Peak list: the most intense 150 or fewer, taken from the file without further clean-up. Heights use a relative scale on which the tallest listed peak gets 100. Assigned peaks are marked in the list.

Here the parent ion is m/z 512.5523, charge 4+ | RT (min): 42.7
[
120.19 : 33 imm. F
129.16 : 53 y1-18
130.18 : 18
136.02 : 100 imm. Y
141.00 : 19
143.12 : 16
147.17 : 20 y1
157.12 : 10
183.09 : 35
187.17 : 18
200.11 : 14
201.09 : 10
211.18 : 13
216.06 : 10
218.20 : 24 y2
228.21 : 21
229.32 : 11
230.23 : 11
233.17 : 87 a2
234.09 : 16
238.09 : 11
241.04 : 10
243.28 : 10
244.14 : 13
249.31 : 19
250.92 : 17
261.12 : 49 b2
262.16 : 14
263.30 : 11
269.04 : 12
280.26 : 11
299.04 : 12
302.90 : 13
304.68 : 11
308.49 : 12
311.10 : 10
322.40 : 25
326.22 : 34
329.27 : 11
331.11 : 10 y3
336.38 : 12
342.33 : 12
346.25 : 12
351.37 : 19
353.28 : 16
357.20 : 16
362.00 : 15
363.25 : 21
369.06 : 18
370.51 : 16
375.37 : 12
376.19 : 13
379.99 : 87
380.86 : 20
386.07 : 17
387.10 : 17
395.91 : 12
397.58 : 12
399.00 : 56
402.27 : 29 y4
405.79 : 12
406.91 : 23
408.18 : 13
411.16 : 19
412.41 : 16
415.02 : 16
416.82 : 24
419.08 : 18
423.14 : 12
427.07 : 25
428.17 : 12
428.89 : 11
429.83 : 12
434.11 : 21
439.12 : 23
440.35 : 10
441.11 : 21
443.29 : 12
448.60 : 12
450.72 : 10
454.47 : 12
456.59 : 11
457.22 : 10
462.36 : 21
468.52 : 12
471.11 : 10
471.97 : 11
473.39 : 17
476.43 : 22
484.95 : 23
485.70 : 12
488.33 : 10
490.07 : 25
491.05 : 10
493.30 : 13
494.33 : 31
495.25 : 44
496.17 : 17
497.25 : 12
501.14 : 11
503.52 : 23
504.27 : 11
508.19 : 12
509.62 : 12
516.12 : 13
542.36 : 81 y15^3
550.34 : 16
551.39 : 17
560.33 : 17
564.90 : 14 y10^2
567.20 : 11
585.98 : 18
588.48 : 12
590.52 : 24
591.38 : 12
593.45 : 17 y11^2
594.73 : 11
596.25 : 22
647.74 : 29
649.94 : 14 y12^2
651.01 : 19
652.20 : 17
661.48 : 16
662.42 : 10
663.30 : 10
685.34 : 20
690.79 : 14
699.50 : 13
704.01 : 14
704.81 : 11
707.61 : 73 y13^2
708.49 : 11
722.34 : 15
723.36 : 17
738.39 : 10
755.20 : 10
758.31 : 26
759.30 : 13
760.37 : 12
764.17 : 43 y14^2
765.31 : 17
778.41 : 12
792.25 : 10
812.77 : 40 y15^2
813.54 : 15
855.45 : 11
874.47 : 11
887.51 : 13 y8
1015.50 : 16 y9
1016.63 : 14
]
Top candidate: FLYPLDIGIKDKIEAIAK [0.99]
Modifications: none
Error: +1.7 ppm
Cleavages seen: 13 of 17
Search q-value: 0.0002
Order not shown by the fragments: F1-L2, D11-E14

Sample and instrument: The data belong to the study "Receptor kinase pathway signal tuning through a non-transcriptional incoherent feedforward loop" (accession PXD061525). Derived from Arabidopsis thaliana. The sample: treatment: mock; material: seedlings; time: 2 h treatment; extract: anti-GFP immunoprecipitate, MAKR5 gel band 60-100 kDa. Protein digestion was performed with trypsin. Tandem mass spectra were obtained on Orbitrap Fusion. Low-resolution MS/MS; allow 0.5 m/z on fragment masses.